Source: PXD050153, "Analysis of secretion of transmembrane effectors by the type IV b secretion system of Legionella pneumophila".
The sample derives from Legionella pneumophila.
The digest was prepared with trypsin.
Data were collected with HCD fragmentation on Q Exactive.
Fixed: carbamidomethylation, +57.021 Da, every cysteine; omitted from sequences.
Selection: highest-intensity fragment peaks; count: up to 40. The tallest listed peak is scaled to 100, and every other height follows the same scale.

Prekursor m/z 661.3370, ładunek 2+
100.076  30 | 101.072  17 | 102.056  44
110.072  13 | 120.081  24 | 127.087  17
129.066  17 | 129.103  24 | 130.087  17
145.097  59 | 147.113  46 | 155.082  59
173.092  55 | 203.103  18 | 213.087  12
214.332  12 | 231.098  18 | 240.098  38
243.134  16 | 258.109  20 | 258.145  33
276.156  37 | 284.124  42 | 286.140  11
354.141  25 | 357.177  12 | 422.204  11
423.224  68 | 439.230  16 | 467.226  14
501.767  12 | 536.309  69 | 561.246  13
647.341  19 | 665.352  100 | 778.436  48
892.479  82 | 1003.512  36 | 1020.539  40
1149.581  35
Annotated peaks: 147.113: y1 +K; 276.156: y2 +E; 423.224: y3 +F; 536.309: y4 +L; 665.352: y5 +E; 778.436: y6 +I; 892.479: y7 +N; 1020.539: y8 +Q; 1149.581: y9 +E; 173.092: b2 +AT; 129.103: y1-18; 130.087: y1-17; 258.145: y2-18; 647.341: y5-18; 1003.512: y8-17; 501.767: y8-18^2; 155.082: b2-18; 284.124: b3-18; 145.097: a2; 203.103: int. TE-28; 213.087: int. TE-18; 231.098: int. TE; 240.098: int. EQ-18; 243.134: int. IE; 258.109: int. EQ; 357.177: int. NIE; 101.072: imm(Q); 102.056: imm(E); 120.081: imm(F)
Leading candidate: ATEQNIELFEK
Certainty: almost certain, 99%
Could also be: n/a
PTMs: none | Error: +2.5 ppm | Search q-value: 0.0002 | Source protein: Large ribosomal subunit protein bL9 (rplI, Q5ZV51) | Protein positions: 39-49 | Observed mass: 1320.659 Da | Stretches of unproven order: A1-T2